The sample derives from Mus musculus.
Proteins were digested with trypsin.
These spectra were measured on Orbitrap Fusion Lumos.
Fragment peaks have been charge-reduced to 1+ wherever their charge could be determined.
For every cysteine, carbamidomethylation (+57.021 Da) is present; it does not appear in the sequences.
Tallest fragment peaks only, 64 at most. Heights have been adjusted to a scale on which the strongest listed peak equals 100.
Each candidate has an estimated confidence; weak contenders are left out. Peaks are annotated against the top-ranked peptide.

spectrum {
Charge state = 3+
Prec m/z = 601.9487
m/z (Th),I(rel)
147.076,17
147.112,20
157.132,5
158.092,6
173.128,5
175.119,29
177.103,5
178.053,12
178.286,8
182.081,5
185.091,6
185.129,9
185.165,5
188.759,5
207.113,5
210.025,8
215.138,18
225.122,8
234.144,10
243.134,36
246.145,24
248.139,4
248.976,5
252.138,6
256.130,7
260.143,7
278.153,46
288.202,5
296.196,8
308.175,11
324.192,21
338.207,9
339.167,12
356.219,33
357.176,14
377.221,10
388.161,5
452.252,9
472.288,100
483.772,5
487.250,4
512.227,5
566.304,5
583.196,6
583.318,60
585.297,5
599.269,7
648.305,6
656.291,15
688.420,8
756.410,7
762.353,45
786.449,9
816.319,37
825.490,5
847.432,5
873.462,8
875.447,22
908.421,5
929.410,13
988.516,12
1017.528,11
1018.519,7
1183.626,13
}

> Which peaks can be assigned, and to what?
y1 147.112, y2 234.144, y4 512.227, y5 599.269, y6 656.291, y7 816.319, y8 929.410, b3 308.175, b7 648.305, b8 762.353, b9 875.447, b10 988.516

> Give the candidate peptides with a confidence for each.
AVHPAGDNIICGSYDSK
Confidence: very high

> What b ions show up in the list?
b3, b7, b8, b9 and b10.

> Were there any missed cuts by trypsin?
Missed cleavages: none.

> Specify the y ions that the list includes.
y1, y2, y4, y5, y6, y7 and y8.